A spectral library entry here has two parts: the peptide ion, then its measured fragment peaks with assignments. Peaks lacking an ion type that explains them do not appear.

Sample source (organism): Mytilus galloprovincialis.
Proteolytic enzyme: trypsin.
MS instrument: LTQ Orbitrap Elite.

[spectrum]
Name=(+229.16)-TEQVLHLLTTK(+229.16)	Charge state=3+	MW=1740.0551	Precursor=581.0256
# mz | height | Annotation
110.07 | 0.933 | immonium H
223.16 | 0.099 | internal-LH-CO
230.17 | 0.213 | intact tag
251.15 | 0.075 | internal-LH
376.28 | 0.226 | y1
460.26 | 0.103 | b2
477.32 | 0.162 | y2
560.33 | 0.065 | a3
578.37 | 0.380 | y3
588.32 | 0.676 | b3
659.39 | 0.149 | a4
687.39 | 1.000 | b4
691.45 | 0.541 | y4
772.48 | 0.062 | a5
800.47 | 0.986 | b5
804.54 | 0.215 | y5
Estimated confidence: near certain

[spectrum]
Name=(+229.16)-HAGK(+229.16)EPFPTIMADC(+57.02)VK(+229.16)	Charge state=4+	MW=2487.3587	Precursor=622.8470
# mz | height | Annotation
104.05 | 0.116 | immonium M
110.07 | 0.050 | immonium H
120.08 | 0.073 | immonium F
133.04 | 0.065 | immonium C(cam)
230.17 | 0.506 | intact tag
276.06 | 0.056 | internal-DC(+57.02)
318.11 | 0.049 | internal-MAD
367.23 | 0.127 | b1
376.28 | 1.000 | y1
438.27 | 0.052 | b2
475.34 | 0.407 | y2
491.30 | 0.041 | b5++
635.37 | 0.400 | y3
712.41 | 0.082 | b9++
745.39 | 0.059 | y11-H2O++
750.40 | 0.448 | y4
803.43 | 0.038 | y5-H2O
821.44 | 0.525 | y5
952.47 | 0.196 | y6
981.59 | 0.075 | b5
1197.71 | 0.068 | a7
1225.71 | 0.200 | b7
Estimated confidence: near certain

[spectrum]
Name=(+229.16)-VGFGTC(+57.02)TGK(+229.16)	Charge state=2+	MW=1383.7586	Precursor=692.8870
# mz | height | Annotation
120.08 | 0.023 | immonium F
230.17 | 1.000 | intact tag
301.24 | 0.269 | a1
329.24 | 0.216 | b1
376.28 | 0.132 | y1
386.26 | 0.176 | b2
433.30 | 0.151 | y2
505.33 | 0.122 | a3
533.33 | 0.107 | b3
534.34 | 0.126 | y3
562.35 | 0.021 | a4
590.35 | 0.066 | b4
795.42 | 0.097 | y5
823.43 | 0.071 | a6
851.43 | 0.064 | b6
852.44 | 0.216 | y6
924.48 | 0.033 | a7
952.47 | 0.041 | b7
999.51 | 0.070 | y7
1009.49 | 0.028 | b8
1056.53 | 0.405 | y8
1384.76 | 0.527 | prec
Estimated confidence: near certain

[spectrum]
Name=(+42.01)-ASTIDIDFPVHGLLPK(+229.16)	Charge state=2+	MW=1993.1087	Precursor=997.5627
# mz | height | Annotation
110.07 | 0.207 | immonium H
120.08 | 0.058 | immonium F
171.08 | 0.022 | internal-ST-H2O
183.08 | 0.029 | b2-H2O
187.14 | 0.032 | internal-TI-CO
189.09 | 0.036 | internal-ST
195.09 | 0.093 | internal-HG
201.09 | 0.030 | b2
201.12 | 0.034 | internal-ID-CO
215.14 | 0.031 | internal-TI
229.12 | 0.056 | internal-ID
230.17 | 0.163 | intact tag
274.14 | 0.022 | a3
284.12 | 0.442 | b3-H2O
302.13 | 0.149 | b3
308.17 | 0.125 | internal-HGL
330.17 | 0.087 | internal-TID
334.19 | 0.043 | internal-PVH
344.15 | 0.030 | internal-DID
376.28 | 0.121 | y1
391.21 | 0.057 | internal-PVHG
397.21 | 0.180 | b4-H2O
415.22 | 0.070 | b4
417.20 | 0.116 | internal-STID
421.26 | 0.067 | internal-HGLL
457.23 | 0.026 | internal-IDID
473.33 | 1.000 | y2
504.29 | 0.126 | internal-PVHGL
512.24 | 0.041 | b5-H2O
530.25 | 0.062 | b5
586.41 | 0.211 | y3
617.38 | 0.064 | internal-PVHGLL
643.33 | 0.024 | b6
699.50 | 0.055 | y4
756.52 | 0.351 | y5
893.58 | 0.217 | y6
992.64 | 0.036 | y7
1089.70 | 0.087 | y8
1236.76 | 0.025 | y9
1351.80 | 0.027 | y10
Estimated confidence: near certain

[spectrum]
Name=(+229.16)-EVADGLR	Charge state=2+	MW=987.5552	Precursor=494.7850
# mz | height | Annotation
112.09 | 0.060 | immonium R-NH3
158.09 | 0.190 | y1-NH3
175.12 | 0.680 | y1
230.17 | 0.435 | intact tag
271.18 | 0.095 | y2-NH3
328.20 | 0.077 | y3-NH3
331.22 | 0.135 | a1
345.22 | 1.000 | y3
359.21 | 0.318 | b1
430.29 | 0.058 | a2
443.23 | 0.069 | y4-NH3
458.28 | 0.263 | b2
460.25 | 0.054 | y4
529.32 | 0.197 | b3
531.29 | 0.068 | y5
616.35 | 0.083 | a4
630.36 | 0.222 | y6
644.35 | 0.740 | b4
673.37 | 0.056 | a5
701.37 | 0.695 | b5
Estimated confidence: near certain